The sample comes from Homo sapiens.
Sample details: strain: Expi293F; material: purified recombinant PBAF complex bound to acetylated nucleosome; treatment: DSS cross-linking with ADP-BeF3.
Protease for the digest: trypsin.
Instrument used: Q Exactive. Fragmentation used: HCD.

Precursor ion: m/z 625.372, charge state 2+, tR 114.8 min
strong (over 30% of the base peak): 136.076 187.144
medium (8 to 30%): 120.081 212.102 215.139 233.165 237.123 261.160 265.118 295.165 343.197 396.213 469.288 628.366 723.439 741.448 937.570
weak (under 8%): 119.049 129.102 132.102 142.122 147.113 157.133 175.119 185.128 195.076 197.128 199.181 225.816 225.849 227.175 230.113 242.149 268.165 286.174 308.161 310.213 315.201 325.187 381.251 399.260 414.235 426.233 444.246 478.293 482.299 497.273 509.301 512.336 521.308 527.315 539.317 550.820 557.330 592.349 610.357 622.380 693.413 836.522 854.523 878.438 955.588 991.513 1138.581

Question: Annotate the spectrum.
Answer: {"132.102": "y1", "295.165": "y2", "396.213": "y3", "509.301": "y4", "622.380": "y5", "693.413": "y6", "215.139": "b2", "343.197": "b3", "444.246": "b4", "557.330": "b5", "628.366": "b6", "741.448": "b7", "854.523": "b8", "955.588": "b9", "197.128": "b2-H2O", "325.187": "b3-H2O", "426.233": "b4-H2O", "539.317": "b5-H2O", "610.357": "b6-H2O", "723.439": "b7-H2O", "836.522": "b8-H2O", "937.570": "b9-H2O", "187.144": "a2", "315.201": "a3", "157.133": "int IA-CO", "185.128": "int IA", "199.181": "int LI-CO", "212.102": "int QT-H2O", "227.175": "int LI", "230.113": "int QT", "237.123": "int TY-CO", "242.149": "int IQ", "265.118": "int TY", "268.165": "int TIA-H2O", "286.174": "int TIA", "399.260": "int TIAL", "414.235": "int QTIA", "136.076": "imm Y"}

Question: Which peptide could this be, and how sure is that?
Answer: TIQTIALITYL (firm)

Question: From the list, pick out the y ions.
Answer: y1, y2, y3, y4, y5 and y6.

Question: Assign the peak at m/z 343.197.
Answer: Assignment for m/z 343.197: b3, i.e. the first 3 residues (TIQ), charge 1+.

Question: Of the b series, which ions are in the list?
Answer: b2, b3, b4, b5, b6, b7, b8 and b9.

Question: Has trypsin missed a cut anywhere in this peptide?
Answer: The peptide contains none.